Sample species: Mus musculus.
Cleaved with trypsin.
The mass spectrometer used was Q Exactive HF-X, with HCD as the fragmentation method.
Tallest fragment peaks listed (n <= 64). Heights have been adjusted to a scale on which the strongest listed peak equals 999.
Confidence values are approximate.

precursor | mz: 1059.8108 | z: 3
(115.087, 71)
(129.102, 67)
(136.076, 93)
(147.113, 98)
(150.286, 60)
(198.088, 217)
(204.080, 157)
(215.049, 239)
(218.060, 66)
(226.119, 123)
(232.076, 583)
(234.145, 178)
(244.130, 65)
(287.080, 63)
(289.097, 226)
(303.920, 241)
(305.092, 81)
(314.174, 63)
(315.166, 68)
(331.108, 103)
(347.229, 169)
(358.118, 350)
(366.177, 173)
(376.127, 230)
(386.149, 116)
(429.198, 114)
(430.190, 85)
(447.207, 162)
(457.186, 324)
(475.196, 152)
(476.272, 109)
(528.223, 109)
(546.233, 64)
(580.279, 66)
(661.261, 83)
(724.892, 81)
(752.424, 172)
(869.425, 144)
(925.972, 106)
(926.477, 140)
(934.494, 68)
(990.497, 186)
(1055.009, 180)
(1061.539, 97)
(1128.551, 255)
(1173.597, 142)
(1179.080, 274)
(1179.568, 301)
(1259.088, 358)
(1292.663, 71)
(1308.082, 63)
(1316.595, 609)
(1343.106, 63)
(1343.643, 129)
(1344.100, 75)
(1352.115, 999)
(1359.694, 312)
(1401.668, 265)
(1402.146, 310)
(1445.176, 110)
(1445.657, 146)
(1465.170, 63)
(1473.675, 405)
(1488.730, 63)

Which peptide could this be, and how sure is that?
{"AC[Carbamidomethyl]GSVADC[Carbamidomethyl]TFEELC[Carbamidomethyl]ERPLGASDYLELSK": "99%"}

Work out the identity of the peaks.
y1 +K at 147.113, y2 +S at 234.145, y3 +L at 347.229, y4 +E at 476.272, y6 +YL at 752.424, y12 at 1292.663, y13^2 +R at 724.892, y15^2 +C[Carbamidomethyl]E at 869.425, y16^2 +L at 925.972, y17^2 +E at 990.497, y18^2 +E at 1055.009, y19^2 +F at 1128.551, y20^2 +T at 1179.080, y21^2 +C[Carbamidomethyl] at 1259.088, y22^2 +D at 1316.595, y23^2 +A at 1352.115, y24^2 +V at 1401.668, y25^2 +S at 1445.176, y26^2 +G at 1473.675, b2 +AC[Carbamidomethyl] at 232.076, b3 +G at 289.097, b4 +S at 376.127, b5 +V at 475.196, b6 +A at 546.233, b7 +D at 661.261, y1-H2O at 129.102, y22-NH3^2 at 1308.082, y23-H2O^2 at 1343.106, y26-NH3^2 at 1465.170, b4-H2O at 358.118, b5-H2O at 457.186, b6-H2O at 528.223, a2 at 204.080, int C[Carbamidomethyl]G at 218.060, int GSV-H2O at 226.119, int GSV at 244.130, int C[Carbamidomethyl]GS-H2O at 287.080, int C[Carbamidomethyl]GS at 305.092, int GSVA at 315.166, immonium Y at 136.076, y16^2 isotope at 926.477

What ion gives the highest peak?
The ion at m/z 1352.115 is y23^2, corresponding to the last 23 residues (ADCTFEELCERPLGASDYLELSK), charge 2+.

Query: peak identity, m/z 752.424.
Identity of m/z 752.424: y6 - the last 6 residues (YLELSK), charge 1+.

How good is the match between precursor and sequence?
The m/z calculates to 1059.8106, so the error is +0.2 ppm.